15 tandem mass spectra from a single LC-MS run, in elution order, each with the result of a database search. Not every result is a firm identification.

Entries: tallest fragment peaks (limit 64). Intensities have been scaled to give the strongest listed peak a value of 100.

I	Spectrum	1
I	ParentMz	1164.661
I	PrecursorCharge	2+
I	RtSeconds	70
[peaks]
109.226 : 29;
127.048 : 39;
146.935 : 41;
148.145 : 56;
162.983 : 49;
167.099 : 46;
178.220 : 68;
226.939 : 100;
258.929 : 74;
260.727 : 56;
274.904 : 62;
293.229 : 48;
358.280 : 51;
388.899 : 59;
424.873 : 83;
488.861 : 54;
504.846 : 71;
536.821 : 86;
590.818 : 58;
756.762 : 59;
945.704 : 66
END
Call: unknown
Observed mass: 2327.307 Da

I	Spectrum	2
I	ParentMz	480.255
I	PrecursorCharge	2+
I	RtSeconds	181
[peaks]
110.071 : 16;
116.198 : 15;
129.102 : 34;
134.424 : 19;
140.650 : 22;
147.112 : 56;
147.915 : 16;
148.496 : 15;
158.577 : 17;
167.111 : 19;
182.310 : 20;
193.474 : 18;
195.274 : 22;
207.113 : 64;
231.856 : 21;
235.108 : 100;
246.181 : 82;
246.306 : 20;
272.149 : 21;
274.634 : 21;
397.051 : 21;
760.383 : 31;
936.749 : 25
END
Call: unknown
Observed mass: 958.495 Da

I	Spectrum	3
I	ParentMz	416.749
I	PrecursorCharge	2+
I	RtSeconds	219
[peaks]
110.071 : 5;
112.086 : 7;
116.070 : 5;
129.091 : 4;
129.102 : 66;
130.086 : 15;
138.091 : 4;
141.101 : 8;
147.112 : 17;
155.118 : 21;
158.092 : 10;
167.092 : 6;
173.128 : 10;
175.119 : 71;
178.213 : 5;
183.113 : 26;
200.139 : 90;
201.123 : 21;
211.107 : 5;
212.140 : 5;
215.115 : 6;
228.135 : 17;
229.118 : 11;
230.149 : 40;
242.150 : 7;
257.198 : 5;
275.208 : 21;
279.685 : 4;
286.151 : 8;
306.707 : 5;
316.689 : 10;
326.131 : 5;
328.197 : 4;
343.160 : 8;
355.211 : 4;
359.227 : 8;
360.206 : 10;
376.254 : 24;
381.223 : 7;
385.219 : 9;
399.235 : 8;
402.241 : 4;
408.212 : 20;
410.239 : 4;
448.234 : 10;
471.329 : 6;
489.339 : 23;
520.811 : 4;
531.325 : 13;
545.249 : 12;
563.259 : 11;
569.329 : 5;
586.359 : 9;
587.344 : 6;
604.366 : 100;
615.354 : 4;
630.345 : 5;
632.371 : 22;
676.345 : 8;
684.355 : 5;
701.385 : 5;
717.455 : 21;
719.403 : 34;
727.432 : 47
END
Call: no confident match
Observed mass: 831.483 Da

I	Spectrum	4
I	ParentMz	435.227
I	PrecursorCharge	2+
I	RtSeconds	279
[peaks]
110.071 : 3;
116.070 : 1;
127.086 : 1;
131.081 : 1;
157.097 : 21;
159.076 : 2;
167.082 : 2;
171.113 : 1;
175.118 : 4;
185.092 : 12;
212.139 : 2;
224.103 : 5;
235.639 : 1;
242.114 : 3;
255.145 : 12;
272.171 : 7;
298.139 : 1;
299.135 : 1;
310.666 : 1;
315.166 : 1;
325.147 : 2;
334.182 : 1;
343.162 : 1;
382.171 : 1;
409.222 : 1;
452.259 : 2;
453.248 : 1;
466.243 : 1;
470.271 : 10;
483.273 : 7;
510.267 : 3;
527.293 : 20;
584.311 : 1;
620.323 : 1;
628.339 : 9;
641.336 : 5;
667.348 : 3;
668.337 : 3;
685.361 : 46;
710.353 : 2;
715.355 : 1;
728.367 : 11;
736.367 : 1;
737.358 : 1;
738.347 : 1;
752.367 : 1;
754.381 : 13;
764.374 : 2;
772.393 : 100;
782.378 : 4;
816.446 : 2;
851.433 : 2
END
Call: no confident match
Observed mass: 868.439 Da

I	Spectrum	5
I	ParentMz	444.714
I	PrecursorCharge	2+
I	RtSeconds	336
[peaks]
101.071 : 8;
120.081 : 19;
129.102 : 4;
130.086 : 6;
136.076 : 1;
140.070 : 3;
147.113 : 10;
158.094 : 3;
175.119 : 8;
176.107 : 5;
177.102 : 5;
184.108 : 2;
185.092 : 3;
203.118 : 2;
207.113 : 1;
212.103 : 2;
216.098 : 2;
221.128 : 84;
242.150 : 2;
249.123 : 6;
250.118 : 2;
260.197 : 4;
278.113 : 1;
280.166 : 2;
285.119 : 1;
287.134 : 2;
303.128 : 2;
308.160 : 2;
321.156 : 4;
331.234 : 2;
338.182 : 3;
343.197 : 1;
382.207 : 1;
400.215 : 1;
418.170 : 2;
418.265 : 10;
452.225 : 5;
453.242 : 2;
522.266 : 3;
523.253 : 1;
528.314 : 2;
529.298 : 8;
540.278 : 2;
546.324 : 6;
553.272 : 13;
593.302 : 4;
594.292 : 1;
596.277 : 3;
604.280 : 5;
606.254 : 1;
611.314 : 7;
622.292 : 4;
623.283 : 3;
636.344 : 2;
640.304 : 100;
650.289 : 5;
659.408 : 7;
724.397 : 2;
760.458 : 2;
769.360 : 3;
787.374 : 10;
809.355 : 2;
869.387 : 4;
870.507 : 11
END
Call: unassigned
Observed mass: 887.413 Da

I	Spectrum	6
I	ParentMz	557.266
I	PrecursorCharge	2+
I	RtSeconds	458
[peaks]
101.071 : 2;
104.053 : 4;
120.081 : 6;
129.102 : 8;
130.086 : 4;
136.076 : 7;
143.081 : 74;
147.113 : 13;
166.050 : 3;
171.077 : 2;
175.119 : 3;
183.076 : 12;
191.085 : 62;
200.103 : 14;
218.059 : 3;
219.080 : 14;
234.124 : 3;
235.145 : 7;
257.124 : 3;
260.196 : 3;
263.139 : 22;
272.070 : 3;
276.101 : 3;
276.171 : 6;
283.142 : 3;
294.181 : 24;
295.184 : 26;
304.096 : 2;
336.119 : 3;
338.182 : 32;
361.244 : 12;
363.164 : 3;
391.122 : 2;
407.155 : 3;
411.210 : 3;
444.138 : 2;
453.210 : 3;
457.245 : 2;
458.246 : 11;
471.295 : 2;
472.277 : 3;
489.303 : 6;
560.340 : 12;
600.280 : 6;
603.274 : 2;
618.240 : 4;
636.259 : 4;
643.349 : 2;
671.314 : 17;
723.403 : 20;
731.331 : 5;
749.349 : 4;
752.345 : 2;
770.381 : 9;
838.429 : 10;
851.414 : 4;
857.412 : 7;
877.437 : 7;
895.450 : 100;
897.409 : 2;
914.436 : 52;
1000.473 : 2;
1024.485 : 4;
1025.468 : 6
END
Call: SMGDYAQTLK
Estimated probability: 0.99
Could also be: none close
Mods: none | Monoisotopic mass: 1112.5172 Da | Observed mass: 1112.517 Da
Fragment ions: imm Q at 101.071, imm M at 104.053, y1-H2O at 129.102, y1-NH3 at 130.086, imm Y at 136.076, y1 at 147.113, a2 at 191.085, int(AQ) at 200.103, b2 at 219.080, y2 at 260.196, b3 at 276.101, int(MGD) at 304.096, int(GDY) at 336.119, y3 at 361.244, int(YAQ) at 363.164, int(GDYA) at 407.155, y4-H2O at 471.295, y4-NH3 at 472.277, y4 at 489.303, y5 at 560.340, y6 at 723.403, y7 at 838.429, y8-H2O at 877.437, y8 at 895.450

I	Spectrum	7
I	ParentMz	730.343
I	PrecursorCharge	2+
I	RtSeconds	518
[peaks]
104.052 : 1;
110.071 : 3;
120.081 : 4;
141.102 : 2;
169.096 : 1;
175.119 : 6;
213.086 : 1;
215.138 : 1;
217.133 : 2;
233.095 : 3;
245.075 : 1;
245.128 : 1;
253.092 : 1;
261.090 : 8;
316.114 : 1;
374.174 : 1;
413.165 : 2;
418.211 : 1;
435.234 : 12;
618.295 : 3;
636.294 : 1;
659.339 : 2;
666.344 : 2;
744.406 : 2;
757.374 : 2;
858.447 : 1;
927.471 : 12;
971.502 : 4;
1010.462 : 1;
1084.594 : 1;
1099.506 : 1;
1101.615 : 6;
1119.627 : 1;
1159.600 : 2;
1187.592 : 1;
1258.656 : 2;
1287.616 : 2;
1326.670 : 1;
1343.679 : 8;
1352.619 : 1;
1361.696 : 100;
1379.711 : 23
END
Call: not identified
Observed mass: 1458.671 Da

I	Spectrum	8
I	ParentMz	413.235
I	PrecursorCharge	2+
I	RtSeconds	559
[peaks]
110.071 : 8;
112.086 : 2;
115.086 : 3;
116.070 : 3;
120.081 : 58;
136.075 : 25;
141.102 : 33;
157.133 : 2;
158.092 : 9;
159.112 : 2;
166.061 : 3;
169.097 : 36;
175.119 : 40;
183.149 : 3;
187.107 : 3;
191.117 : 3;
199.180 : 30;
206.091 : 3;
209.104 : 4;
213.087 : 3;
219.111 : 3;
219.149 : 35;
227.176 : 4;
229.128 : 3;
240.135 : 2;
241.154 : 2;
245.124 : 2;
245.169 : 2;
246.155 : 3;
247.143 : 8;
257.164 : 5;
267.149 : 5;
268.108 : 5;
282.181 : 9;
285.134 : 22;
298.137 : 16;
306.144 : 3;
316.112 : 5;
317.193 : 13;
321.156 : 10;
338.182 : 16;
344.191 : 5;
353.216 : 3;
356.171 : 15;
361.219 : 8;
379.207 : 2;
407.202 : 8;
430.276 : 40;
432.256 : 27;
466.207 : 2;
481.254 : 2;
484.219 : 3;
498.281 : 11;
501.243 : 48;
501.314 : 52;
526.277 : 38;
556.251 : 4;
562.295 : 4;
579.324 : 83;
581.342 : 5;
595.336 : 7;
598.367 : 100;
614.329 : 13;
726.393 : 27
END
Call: VFFASVR
Estimated probability: 0.90
Could also be: none close
Mods: none | Monoisotopic mass: 824.4545 Da | Observed mass: 824.455 Da
Fragment ions: imm R-NH3 at 112.086, imm F at 120.081, y1-NH3 at 158.092, y1 at 175.119, a2 at 219.149, b2 at 247.143, y2-NH3 at 257.164, int(FAS) at 306.144, y3-NH3 at 344.191, y3 at 361.219, y4 at 432.256, y5-NH3 at 562.295, y5 at 579.324, y6 at 726.393

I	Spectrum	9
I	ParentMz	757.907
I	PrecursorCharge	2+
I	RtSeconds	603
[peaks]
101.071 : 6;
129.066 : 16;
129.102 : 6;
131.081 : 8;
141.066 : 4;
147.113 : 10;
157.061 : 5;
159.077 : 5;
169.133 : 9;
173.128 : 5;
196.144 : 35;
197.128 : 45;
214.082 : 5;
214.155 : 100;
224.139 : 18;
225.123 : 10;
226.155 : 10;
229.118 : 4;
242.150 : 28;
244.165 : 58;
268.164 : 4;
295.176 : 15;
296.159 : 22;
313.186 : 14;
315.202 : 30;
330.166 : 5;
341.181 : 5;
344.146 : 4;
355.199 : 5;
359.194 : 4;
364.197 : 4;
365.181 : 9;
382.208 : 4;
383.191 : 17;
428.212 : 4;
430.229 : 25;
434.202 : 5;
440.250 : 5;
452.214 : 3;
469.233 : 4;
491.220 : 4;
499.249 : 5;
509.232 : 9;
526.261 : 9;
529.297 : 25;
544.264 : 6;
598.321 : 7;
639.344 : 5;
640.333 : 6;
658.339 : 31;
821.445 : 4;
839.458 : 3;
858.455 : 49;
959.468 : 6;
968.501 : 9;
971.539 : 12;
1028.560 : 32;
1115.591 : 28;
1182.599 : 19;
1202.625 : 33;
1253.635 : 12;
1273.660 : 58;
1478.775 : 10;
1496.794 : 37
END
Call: unknown
Observed mass: 1513.799 Da

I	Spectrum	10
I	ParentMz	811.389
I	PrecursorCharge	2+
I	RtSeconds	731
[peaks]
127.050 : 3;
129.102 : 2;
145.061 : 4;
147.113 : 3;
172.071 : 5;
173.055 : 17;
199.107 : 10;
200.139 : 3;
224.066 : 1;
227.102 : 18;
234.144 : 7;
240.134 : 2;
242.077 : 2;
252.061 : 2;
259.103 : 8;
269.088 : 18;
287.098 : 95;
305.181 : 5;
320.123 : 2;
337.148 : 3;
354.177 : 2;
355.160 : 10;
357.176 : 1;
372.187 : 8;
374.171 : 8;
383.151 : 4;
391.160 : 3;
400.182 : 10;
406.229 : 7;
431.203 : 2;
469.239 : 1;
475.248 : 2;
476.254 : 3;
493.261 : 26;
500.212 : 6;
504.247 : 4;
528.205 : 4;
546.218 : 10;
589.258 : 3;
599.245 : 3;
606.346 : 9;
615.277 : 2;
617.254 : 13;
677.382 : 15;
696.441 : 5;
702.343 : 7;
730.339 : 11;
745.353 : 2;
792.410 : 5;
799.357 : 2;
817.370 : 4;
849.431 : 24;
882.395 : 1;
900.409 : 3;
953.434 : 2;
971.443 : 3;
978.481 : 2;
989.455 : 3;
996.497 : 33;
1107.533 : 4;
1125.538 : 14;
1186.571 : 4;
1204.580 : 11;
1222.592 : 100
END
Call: unassigned
Observed mass: 1620.763 Da

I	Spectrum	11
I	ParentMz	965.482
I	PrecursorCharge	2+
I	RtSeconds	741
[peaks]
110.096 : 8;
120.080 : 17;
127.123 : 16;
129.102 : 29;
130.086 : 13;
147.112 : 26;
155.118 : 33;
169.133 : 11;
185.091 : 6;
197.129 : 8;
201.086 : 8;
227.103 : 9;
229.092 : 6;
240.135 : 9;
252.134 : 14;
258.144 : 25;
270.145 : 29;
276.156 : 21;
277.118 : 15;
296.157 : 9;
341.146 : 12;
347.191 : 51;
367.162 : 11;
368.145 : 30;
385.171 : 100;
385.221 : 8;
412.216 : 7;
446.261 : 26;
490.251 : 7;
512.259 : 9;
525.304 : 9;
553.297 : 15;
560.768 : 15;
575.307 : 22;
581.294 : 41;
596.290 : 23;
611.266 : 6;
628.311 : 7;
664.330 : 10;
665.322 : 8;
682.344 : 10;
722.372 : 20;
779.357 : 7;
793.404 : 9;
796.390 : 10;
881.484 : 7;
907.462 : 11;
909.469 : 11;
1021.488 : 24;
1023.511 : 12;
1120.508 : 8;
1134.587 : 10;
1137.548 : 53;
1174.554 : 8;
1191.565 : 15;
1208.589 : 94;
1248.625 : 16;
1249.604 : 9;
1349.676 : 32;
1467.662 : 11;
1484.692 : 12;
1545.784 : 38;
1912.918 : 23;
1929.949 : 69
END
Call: not identified
Observed mass: 1928.949 Da

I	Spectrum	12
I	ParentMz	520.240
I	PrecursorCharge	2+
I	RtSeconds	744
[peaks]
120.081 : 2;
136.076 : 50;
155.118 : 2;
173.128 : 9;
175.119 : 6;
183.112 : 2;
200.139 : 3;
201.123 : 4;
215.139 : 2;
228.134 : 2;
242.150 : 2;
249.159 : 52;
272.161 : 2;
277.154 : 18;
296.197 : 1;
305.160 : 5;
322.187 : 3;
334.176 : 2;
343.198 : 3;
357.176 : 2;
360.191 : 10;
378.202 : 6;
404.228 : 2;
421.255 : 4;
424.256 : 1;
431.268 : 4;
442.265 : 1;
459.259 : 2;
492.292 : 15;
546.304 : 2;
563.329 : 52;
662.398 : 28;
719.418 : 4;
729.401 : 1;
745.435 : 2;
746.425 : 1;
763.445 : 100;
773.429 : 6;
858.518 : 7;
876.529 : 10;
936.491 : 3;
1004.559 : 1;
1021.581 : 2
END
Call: unknown
Observed mass: 1038.465 Da

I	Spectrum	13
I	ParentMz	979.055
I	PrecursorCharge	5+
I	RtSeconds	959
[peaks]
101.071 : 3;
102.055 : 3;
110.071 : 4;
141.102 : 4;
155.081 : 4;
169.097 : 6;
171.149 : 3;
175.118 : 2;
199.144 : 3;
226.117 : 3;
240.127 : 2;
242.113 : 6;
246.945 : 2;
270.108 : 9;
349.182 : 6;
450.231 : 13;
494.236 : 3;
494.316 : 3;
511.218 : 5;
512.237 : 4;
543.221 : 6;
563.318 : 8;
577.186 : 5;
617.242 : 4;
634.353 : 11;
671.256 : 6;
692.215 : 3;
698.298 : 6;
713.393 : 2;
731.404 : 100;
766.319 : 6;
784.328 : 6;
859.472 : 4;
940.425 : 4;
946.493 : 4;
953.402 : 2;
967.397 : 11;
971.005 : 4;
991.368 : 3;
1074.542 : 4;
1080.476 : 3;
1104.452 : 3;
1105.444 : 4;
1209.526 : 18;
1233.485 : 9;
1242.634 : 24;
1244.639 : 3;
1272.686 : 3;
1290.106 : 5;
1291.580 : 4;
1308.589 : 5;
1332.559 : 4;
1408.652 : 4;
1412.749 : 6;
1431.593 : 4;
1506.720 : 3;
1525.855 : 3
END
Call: not identified
Observed mass: 4890.239 Da

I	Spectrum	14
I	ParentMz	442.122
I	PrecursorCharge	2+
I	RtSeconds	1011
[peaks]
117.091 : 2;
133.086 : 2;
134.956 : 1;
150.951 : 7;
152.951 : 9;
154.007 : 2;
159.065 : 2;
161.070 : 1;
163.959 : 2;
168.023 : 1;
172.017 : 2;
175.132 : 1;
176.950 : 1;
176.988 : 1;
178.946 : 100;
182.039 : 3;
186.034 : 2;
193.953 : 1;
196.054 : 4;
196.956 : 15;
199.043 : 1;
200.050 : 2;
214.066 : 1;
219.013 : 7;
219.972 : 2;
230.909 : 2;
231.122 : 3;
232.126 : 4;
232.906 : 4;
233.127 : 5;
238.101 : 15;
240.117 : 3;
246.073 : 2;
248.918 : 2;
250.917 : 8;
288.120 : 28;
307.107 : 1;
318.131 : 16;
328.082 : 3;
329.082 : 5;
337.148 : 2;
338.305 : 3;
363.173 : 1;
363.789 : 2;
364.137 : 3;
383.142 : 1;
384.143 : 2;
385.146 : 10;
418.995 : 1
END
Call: none found
Observed mass: 882.229 Da

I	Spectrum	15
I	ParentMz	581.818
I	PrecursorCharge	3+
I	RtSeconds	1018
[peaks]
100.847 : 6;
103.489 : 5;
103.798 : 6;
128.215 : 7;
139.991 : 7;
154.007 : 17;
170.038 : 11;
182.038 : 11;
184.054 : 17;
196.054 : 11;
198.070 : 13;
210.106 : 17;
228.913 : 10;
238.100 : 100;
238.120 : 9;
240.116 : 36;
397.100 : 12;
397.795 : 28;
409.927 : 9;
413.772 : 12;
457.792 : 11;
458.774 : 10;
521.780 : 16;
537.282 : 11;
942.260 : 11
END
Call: no peptide assigned
Observed mass: 1742.432 Da

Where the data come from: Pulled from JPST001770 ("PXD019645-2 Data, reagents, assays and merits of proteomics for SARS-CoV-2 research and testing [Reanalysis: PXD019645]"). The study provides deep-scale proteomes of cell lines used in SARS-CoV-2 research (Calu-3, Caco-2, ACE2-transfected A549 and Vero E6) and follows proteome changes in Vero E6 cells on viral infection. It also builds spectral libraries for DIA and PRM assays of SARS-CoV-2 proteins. Protein cleavage by trypsin. The measurements were made on Orbitrap Fusion Lumos.